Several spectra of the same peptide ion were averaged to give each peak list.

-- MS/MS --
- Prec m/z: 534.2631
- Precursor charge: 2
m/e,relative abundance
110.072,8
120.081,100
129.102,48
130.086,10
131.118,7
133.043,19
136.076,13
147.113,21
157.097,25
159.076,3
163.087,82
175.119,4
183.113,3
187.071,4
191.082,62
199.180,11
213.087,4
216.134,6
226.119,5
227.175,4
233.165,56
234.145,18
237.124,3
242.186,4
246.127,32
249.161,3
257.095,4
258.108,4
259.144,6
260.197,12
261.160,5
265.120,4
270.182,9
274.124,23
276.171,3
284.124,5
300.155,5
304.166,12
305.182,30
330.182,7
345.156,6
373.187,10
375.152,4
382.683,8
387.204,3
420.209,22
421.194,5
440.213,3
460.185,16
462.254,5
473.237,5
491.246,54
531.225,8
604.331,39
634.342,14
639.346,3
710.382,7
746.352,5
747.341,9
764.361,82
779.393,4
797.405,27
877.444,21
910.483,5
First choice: (carb)-FIC(cam)IADASK
Match confidence: high
Formula: C46H74N12O15S
Calculated monoisotopic mass: 1066.5117 Da
Explained intensity: 72%
Bond coverage: 8 of 8
From protein: Ribose-5-phosphate isomerase A (rpiA, P0A7Z0)
Protein's organism: Escherichia coli
Residues the ladder does not order: none
Explained peaks: 120.081 [F immonium], 163.087 [a1], 764.361 [y7], 191.082 [b1], 491.246 [y5], 129.102 [y1-H2O], 604.331 [y6], 246.127 [y5²⁺], 305.182 [y3], 274.124 [internal IC(cam)], 420.209 [y4], 147.113 [y1], 877.444 [y8], 133.043 [C(cam) immonium], 234.145 [y2], 460.185 [internal C(cam)IAD], 304.166 [b2], 130.086 [y1-NH3], 747.341 [y7-NH3], 382.683 [y7²⁺], 345.156 [internal C(cam)IA], 216.134 [y2-H2O], 300.155 [internal IAD], 746.352 [y7-H2O], 473.237 [y5-H2O], 258.108 [internal ADA], 187.071 [internal AD], 387.204 [internal IC(cam)I], 159.076 [internal AS], 276.171 [a2], 237.124 [y5-H2O²⁺]

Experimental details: The analysed material came from Escherichia coli. Which fragmentation method? HCD.